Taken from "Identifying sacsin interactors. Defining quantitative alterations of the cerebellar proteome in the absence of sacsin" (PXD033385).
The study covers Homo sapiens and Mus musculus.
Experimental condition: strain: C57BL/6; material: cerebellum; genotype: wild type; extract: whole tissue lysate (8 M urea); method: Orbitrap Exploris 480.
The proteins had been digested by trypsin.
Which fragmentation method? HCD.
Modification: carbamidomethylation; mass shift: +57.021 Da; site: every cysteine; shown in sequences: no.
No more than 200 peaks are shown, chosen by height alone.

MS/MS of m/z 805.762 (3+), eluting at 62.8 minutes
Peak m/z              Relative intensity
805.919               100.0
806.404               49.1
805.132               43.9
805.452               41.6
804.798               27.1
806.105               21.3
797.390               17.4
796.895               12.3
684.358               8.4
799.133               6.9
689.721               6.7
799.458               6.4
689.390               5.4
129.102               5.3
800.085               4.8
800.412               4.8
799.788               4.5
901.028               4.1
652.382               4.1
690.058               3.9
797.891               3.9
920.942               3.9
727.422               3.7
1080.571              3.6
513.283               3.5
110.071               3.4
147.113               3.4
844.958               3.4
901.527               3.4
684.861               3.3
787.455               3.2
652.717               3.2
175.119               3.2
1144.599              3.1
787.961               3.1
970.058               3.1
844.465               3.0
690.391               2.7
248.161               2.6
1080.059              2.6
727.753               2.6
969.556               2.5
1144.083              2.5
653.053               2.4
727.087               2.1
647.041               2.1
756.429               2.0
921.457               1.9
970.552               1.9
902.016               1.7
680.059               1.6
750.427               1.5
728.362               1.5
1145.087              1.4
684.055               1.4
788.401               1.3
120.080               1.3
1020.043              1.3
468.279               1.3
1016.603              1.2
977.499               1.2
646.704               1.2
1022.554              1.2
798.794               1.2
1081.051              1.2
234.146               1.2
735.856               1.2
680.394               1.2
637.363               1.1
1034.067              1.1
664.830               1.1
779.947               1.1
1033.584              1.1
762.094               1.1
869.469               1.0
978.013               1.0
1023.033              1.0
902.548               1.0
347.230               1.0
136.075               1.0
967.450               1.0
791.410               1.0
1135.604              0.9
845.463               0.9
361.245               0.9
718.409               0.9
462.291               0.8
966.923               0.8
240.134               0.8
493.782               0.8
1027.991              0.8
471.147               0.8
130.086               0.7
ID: KQDLQDERDSLAAQLEITLTK (near certain)
Modified residues: none | Molecular formula: C102H175N29O38 | Calculated monoisotopic mass: 2414.2653 Da | Matched intensity: 8% | Bond coverage: 13 of 20 | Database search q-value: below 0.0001 | From protein: Rho-associated protein kinase 2 (Rock2, P70336) | Taxon: Mus musculus | Observed mass: 2414.264 Da
Fragment assignments: 120.080 b2-H2O++; 129.102 y1-H2O+; 130.086 y1-NH3+; 147.113 y1+; 240.134 b2-NH3+; 248.161 y2+; 361.245 y3+; 462.291 y4+; 664.830 b11++; 728.362 b6+; 735.856 b13++; 779.947 y14++; 800.085 precursor-NH3+++; 844.465 y15++; 920.942 b16++; 977.499 b17++; 1016.603 y9+; 1022.554 y18++; 1080.059 y19++; 1144.083 y20++